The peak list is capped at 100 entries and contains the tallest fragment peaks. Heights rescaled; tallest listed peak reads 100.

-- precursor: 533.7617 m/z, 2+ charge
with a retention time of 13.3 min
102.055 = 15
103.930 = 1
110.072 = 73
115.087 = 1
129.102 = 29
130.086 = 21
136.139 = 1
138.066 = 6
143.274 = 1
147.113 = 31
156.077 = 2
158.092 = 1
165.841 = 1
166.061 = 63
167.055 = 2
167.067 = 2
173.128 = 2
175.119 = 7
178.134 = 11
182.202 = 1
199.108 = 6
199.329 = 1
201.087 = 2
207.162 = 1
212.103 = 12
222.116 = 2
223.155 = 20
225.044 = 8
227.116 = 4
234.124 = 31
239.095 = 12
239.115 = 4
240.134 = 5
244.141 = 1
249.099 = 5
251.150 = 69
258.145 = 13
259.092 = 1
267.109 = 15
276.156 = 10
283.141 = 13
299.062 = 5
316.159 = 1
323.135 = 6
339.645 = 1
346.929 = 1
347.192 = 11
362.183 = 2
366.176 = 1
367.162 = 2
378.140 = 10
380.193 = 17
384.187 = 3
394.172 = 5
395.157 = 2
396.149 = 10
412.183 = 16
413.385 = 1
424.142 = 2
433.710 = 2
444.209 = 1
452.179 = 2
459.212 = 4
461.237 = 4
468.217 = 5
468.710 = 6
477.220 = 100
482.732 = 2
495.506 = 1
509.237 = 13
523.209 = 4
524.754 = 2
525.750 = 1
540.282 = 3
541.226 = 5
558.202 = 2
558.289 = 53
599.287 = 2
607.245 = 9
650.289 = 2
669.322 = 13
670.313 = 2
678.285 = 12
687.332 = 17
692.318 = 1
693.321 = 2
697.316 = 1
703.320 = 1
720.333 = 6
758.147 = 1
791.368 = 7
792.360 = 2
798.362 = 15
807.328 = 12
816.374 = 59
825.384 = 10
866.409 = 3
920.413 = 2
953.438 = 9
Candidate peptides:
1. IHEEPNAEK | firm, 99%
Modifications: none
Formula: C45H71N13O17
Theoretical neutral mass: 1065.5091 Da
Explained intensity: 71%
Cleavages seen: 8 of 8
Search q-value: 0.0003
Source protein: Ribonuclease R (rnr, A0AAP3YH54)
Residues: 474-482
Taxon: Bacillus amyloliquefaciens
Stretches of unproven order: none
Fragment matches: 477.220 = y8(2+); 110.072 = imm. H; 251.150 = b2; 816.374 = y7; 558.289 = y5; 147.113 = y1; 129.102 = y1-18; 130.086 = y1-17; 223.155 = a2; 687.332 = y6; 380.193 = b3; 412.183 = internal-EPNA; 102.055 = imm. E; 267.109 = internal-HE; 798.362 = y7-18; 258.145 = y2-18; 669.322 = y6-18; 283.141 = internal-PNA; 509.237 = b4; 212.103 = internal-PN; 347.192 = y3; 378.140 = internal-HEE-18; 276.156 = y2; 396.149 = internal-HEE; 953.438 = y8; 791.368 = b7; 468.710 = y8-17(2+); 720.333 = b6; 468.217 = y8-18(2+); 249.099 = internal-HE-18; 461.237 = y4; 239.115 = internal-HE-28; 540.282 = y5-18; 222.116 = y4-18(2+); 201.087 = internal-AE; 920.413 = b8; 524.754 = precursor-18(2+); 362.183 = b3-18; 444.209 = y4-17; 259.092 = internal-EE

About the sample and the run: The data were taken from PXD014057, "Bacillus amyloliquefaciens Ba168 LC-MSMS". Species: Bacillus amyloliquefaciens. Shotgun proteomic profiling of the secreted proteins of the biocontrol strain Bacillus amyloliquefaciens Ba168 to identify antimicrobial proteins active against apple blue mold (Penicillium expansum). A single culture supernatant protein sample was analysed; no comparative groups. The sample: strain: Ba168 (CGMCC 6462); material: culture supernatant proteins; medium: inorganic nitrogen medium (glucose, ammonium sulfate); time: 72 h; extract: ammonium sulfate precipitate, tryptic digest. The proteins underwent trypsin digestion. The instrument used was Q Exactive.